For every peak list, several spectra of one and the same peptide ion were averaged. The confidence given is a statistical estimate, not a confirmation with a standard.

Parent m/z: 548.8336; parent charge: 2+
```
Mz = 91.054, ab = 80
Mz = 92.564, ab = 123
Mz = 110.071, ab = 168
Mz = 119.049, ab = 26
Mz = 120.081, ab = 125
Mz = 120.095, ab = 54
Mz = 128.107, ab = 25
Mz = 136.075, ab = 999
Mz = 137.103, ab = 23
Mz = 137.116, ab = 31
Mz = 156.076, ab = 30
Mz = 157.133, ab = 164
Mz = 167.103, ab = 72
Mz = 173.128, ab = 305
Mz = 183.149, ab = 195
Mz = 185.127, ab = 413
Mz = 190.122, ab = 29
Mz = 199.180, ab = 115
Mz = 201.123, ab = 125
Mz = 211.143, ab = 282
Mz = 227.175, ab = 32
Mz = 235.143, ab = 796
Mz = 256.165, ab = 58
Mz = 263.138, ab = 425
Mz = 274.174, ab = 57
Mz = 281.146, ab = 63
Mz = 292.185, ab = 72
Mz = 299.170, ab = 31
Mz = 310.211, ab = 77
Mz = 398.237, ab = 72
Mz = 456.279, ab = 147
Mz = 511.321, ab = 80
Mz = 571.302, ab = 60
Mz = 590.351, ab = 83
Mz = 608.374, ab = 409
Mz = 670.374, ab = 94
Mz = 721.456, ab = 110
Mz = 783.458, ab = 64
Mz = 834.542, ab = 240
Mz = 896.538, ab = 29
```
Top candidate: SLLLVDSALR(+10) [99%]
Bond coverage: 6 of 9; Protein match: Anthranilate synthase component 1 (trpE, P00895)
Ions assigned: y1 = 185.127 | a2 = 173.128 | y4 = 456.279 | b2 = 201.123 | y6 = 670.374 | y7 = 783.458 | y5 = 571.302 | y8 = 896.538

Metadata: Species sampled: Escherichia coli. Spectra were acquired by HCD fragmentation.